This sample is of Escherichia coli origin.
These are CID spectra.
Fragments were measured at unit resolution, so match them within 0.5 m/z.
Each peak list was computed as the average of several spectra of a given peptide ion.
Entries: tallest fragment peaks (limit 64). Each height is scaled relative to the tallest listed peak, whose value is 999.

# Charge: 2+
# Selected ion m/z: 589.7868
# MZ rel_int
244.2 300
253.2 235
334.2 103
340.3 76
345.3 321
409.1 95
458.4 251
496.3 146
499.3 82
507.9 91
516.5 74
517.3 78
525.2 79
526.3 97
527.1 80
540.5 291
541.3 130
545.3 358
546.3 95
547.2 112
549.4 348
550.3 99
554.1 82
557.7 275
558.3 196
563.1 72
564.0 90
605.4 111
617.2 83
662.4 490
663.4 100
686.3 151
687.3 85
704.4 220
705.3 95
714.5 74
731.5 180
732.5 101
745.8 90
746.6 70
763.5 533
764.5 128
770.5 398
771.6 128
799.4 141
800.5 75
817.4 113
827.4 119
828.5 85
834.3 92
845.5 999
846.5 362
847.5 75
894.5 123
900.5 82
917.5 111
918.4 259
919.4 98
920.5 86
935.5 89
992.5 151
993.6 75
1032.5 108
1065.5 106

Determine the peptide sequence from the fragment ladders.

The neutral mass is 1177.559 Da for the 2+ precursor at m/z 589.7868.

Start at 19.018 (water plus a proton) and follow the y series from the C-terminus:
y2 244.2: +225.2 = possibly K/Q + P (order not shown)
y3 345.3: +101.1 = T
y4 458.4: +113.1 = L/I
y5 545.3: +86.9 = S
y6 731.5: +186.2 = W
y7 845.5: +114.0 = N
y8 992.5: +147.0 = possibly F, or M(+15.99)
Final y -> MH+: 186.1 = W

b ions read from the N-terminal end; the starting point is a proton (1.007):
b2 334.2: +333.2 = possibly F + W, or M(+15.99) + W (order not shown)
b? 834.3: +500.1 = an unassigned stretch
b? 935.5: +101.2 = T
b? 1032.5: +97.0 = P
End of the b ladder to MH+ - H2O: 128.1 = K/Q

Sequence with mass gaps: W[147.0]NWSLTP(K/Q). Leu and Ile weigh the same, so both are written L.

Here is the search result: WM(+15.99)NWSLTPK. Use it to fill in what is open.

147.0: M(+15.99), 147.035 by calculation
The whole peptide comes to 1177.559 Da, against 1177.559 measured.

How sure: near certain, 99%
Peak annotations:
845.5: y7
846.5: y7 M+1
545.3: y5
345.3: y3
244.2: y2
918.4: b7-NH3
458.4: y4
731.5: y6
992.5: y8
817.4: b6-NH3
917.5: b7-H2O
1032.5: b8
334.2: b2
732.5: y6 M+1
919.4: b7-NH3 M+1
546.3: y5 M+1
834.3: b6
935.5: b7
617.2: b4-NH3
993.6: y8 M+1
714.5: y6-NH3